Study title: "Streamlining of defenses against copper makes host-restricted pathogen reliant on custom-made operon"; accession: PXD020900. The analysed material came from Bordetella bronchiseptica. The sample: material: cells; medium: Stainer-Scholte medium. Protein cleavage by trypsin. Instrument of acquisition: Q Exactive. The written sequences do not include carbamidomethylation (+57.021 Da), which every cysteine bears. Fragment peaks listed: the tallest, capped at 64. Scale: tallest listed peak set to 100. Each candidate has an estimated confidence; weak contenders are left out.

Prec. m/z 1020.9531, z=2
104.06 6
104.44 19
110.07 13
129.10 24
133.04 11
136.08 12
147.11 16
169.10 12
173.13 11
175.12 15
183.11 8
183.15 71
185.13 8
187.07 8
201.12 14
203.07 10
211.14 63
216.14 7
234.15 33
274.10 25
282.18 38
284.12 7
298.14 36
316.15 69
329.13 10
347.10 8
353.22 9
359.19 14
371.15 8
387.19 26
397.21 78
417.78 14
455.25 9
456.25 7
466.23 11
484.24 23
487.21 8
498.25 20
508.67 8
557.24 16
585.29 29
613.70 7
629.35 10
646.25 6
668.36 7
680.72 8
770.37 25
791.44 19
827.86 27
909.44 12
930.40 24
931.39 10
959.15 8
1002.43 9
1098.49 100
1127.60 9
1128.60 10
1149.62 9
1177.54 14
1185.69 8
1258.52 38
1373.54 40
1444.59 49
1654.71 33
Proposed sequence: ISDAPLADCPACGQSTYSK
Match probability: 0.99
Modified residues: only the fixed ones; Theoretical neutral mass: 2039.8928 Da; Precursor error: -0.6 ppm; Bonds covered: 15 of 18; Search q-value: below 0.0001; Neutral mass: 2039.892 Da
Annotation:
129.10 y1-H2O
133.04 Imm-C(cam)
136.08 Imm-Y
147.11 y1
169.10 internal AP
173.13 a2
183.11 b2-H2O
183.15 internal PL-CO
185.13 internal LA
187.07 internal DA
201.12 b2
203.07 internal SD
211.14 internal PL
216.14 y2-H2O
234.15 y2
274.10 internal SDA
282.18 internal APL
298.14 b3-H2O
316.15 b3
329.13 internal CPA
347.10 internal ADC
353.22 internal APLA
359.19 a4
371.15 internal SDAP
387.19 b4
397.21 y3
466.23 b5-H2O
484.24 b5
498.25 y4
557.24 internal PLADC
585.29 y5
668.36 b7
770.37 y7
827.86 y15++
930.40 y8
1098.49 y10
1258.52 y11
1373.54 y12
1444.59 y13
1654.71 y15